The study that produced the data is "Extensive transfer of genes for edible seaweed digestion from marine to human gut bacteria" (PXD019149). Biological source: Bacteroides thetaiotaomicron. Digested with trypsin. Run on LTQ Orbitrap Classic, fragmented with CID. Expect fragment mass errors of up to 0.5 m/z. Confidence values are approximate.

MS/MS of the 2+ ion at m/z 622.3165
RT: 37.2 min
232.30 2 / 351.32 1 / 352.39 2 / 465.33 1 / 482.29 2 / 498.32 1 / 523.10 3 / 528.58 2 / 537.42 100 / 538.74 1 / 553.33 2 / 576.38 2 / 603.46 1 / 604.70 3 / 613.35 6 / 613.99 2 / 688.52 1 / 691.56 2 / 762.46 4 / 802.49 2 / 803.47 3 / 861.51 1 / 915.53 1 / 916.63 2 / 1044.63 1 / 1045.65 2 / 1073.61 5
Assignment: AVPDVADNSSLR
Estimated confidence: 90%
Modifications: none | Elemental formula: C51H86N16O20 | Matched intensity: 77% | Precursor neutral mass: 1242.618 Da | Stretches of unproven order: A1-V2, P3-V5, N8-R12
Fragment matches:
- 576.38: y5
- 762.46: y7
- 1073.61: y10
- 537.42: y10(2+)
- 482.29: b5
- 553.33: b6
- 613.35: prec-H2O(2+)